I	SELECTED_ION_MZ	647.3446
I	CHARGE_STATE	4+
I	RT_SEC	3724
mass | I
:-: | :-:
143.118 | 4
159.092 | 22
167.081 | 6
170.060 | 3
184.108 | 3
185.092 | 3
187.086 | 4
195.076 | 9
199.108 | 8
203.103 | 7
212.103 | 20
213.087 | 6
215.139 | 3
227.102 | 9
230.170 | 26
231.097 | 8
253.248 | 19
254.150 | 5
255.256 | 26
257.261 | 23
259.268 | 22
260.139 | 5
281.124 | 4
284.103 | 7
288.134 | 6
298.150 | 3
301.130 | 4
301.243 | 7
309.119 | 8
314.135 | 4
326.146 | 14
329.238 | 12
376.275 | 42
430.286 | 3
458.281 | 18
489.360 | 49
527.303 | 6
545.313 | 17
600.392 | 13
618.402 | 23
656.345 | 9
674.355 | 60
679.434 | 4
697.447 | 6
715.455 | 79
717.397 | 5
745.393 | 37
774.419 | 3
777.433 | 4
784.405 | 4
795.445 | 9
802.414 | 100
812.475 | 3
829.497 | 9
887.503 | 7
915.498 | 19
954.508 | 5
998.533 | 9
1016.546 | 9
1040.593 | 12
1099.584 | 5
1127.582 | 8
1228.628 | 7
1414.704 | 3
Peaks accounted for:
* 159.092 = Imm-W
* 184.108 = NP-CO internal
* 199.108 = PE-CO internal
* 203.103 = TE-CO internal
* 212.103 = NP internal
* 213.087 = TE-H2O internal
* 215.139 = LT internal
* 227.102 = PE internal
* 230.170 = whole tag
* 231.097 = TE internal
* 260.139 = TW-CO internal
* 288.134 = TW internal
* 301.130 = WN internal
* 301.243 = a1+
* 326.146 = NPN internal
* 329.238 = b1+
* 376.275 = y1+
* 430.286 = a2+
* 458.281 = b2+
* 489.360 = y2+
* 527.303 = b3-H2O+
* 545.313 = b3+
* 600.392 = y3-H2O+
* 618.402 = y3+
* 656.345 = b4-H2O+
* 674.355 = b4+
* 697.447 = y4-H2O+
* 715.455 = y4+
* 717.397 = a5+
* 745.393 = b5+
* 774.419 = a6+
* 784.405 = b6-H2O+
* 802.414 = b6+
* 812.475 = y5-NH3+
* 829.497 = y5+
* 887.503 = a7+
* 915.498 = b7+
* 998.533 = b8-H2O+
* 1016.546 = b8+
* 1040.593 = y7+
* 1127.582 = b9-H2O+
* 1228.628 = b10-H2O+
* 1414.704 = b11-H2O+
Putative peptide: (tmt)-VESEAGLTETWNPNNPELK(tmt), firm
Elemental formula: C108[13C]8H182N26[15N]2O38; Explained intensity: 81%; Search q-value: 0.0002; Precursor neutral mass: 2585.349 Da; Residues whose order the peaks leave open: E9-N12, P13-N14

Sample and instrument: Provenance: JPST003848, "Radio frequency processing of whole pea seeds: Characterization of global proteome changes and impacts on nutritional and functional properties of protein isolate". Taxonomy: Lathyrus oleraceus subsp. oleraceus. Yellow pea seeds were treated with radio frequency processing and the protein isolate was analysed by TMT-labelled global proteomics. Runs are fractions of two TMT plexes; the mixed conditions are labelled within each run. The sample: material: seed protein isolate. Peptides were produced with trypsin as the protease. Spectra from Q Exactive.